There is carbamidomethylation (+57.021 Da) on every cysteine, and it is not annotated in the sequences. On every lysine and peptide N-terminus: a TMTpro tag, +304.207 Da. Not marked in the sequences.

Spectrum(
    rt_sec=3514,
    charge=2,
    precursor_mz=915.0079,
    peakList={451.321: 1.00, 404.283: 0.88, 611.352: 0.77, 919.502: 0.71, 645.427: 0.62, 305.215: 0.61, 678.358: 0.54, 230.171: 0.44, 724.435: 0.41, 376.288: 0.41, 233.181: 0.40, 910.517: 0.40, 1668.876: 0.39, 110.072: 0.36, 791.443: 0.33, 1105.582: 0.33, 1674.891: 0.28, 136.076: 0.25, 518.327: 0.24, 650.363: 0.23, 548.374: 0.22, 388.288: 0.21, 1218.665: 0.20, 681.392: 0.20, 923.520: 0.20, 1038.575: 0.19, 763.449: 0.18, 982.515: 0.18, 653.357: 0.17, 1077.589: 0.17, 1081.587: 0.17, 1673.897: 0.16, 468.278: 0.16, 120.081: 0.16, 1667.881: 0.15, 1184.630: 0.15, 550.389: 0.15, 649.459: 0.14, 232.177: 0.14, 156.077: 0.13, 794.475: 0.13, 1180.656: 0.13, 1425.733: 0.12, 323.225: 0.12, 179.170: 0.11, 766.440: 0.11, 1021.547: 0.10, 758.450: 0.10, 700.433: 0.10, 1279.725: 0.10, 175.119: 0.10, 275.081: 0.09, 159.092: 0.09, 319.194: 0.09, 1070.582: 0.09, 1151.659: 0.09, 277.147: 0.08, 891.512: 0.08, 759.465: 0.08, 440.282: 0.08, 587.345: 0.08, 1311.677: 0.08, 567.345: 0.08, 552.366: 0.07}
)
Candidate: VNCIQWICK (confident)
Elemental formula: C69[13C]14H135N17[15N]4O20S2
Calculated mass: 1827.9985 Da
Mass error: +1.5 ppm
Explained intensity: 53%
Cleavages seen: 8 of 8
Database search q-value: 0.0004
Organism: Homo sapiens
What each peak is: 159.09 [immonium W]; 275.08 [internal NC]; 305.22 [cleaved tag]; 376.29 [a1+]; 404.28 [b1+]; 451.32 [y1+]; 518.33 [b2+]; 611.35 [y2+]; 650.36 [a3+]; 678.36 [b3+]; 724.44 [y3+]; 763.45 [a4+]; 791.44 [b4+]; 891.51 [a5+]; 910.52 [y4+]; 919.50 [b5+]; 1021.55 [y5-NH3+]; 1038.58 [y5+]; 1077.59 [a6+]; 1105.58 [b6+]; 1151.66 [y6+]; 1218.67 [b7+]; 1425.73 [y8+]

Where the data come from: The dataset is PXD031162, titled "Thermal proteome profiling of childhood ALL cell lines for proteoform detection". In terms of species, the sample is from Homo sapiens. Protein digestion was performed with trypsin. Fragmentation by HCD; spectra measured on Q Exactive HF.